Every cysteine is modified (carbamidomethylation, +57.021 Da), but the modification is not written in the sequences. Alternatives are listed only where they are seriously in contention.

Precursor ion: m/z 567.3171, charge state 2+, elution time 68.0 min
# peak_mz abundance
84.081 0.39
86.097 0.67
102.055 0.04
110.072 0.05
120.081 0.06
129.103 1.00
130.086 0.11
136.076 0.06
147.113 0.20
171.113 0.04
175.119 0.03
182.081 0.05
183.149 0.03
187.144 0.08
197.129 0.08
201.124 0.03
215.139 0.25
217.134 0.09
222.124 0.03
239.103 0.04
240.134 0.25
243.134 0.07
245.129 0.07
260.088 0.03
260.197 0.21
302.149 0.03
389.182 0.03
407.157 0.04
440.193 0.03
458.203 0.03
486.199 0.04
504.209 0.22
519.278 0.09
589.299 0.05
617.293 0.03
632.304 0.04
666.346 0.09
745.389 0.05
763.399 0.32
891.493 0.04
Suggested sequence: IEKPFGSDLK
Conf.: fairly high
Mass error: +6.0 ppm
Share of listed intensity explained: 81%
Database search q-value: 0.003
Specificity: one end was not made by the enzyme
Assignments:
- immonium K-NH3, 84.081
- immonium L/I, 86.097
- immonium E, 102.055
- immonium F, 120.081
- y1-H2O, 129.103
- y1-NH3, 130.086
- y1, 147.113
- a2, 215.139
- internal PF-CO, 217.134
- b2, 243.134
- internal PF, 245.129
- internal GSD, 260.088
- y2, 260.197
- internal PFG, 302.149
- internal PFGS, 389.182
- internal FGSD, 407.157
- internal PFGSD, 504.209
- y5, 519.278
- internal PFGSDL, 617.293
- y6, 666.346
- y7-H2O, 745.389
- y7, 763.399
- y8, 891.493

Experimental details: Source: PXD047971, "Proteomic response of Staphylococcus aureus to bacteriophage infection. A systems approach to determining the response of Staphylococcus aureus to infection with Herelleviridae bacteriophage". Organism: Staphylococcus aureus. Recorded for this sample: strain: SA191REV (sequence type 239); material: cells; medium: LB. Proteins were cut into peptides with trypsin. Analysis was carried out on Q Exactive HF.